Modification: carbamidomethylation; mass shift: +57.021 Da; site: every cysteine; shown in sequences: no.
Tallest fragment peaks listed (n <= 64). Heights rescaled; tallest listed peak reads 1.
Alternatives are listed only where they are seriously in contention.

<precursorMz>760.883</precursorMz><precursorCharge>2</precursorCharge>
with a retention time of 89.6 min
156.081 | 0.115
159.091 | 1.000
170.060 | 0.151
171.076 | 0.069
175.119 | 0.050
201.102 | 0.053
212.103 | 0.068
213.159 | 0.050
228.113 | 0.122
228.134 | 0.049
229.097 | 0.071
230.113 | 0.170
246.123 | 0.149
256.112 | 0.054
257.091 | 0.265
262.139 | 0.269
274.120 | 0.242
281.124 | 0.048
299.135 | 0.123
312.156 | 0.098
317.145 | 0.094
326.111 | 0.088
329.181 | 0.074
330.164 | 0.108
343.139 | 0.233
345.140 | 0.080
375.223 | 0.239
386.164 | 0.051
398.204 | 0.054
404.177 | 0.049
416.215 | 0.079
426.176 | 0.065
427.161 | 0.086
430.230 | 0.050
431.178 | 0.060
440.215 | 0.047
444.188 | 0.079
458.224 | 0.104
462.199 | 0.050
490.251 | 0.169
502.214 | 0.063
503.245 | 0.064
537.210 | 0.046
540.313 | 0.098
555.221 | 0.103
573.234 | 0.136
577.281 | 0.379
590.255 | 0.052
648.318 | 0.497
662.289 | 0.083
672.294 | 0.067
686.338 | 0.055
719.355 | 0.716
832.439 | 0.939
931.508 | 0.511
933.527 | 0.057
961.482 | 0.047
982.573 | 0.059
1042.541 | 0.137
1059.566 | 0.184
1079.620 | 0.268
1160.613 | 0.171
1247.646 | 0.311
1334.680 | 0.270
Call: WSSTQVLAASDLDK
Match confidence: 99%
Modified residues: none
Molecular formula: C66H105N17O24
Calculated mass: 1519.7518 Da
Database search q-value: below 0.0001
Protein: Thioesterase family protein (SPO1457, Q5LTF7)
Residues: 104-117
Precursor neutral mass: 1519.751 Da
Order taken from the database: D13-K14
Peaks accounted for: 262.139 y2 | 375.223 y3 | 490.251 y4 | 577.281 y5 | 648.318 y6 | 719.355 y7 | 832.439 y8 | 931.508 y9 | 1059.566 y10 | 1160.613 y11 | 1247.646 y12 | 1334.680 y13 | 274.120 b2 | 462.199 b4 | 590.255 b5 | 1042.541 y10-17 | 343.139 b3-18 | 444.188 b4-18 | 573.234 b5-17 | 672.294 b6-17 | 246.123 a2 | 212.103 TQ-18 internal | 213.159 VL internal | 228.134 QV internal | 230.113 TQ internal | 299.135 STQ-18 internal | 317.145 STQ internal | 329.181 TQV internal | 345.140 AASD internal | 404.177 SSTQ internal | 416.215 STQV internal | 431.178 SDLD internal | 159.091 imm(W)

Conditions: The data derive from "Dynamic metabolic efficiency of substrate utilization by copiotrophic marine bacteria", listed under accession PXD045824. Species in the dataset: Alteromonas macleodii and Ruegeria pomeroyi DSS-3. The sample: strain: DSS-3; material: cells; medium: acetate. Enzyme used for proteolysis: trypsin. Measured on Orbitrap Fusion.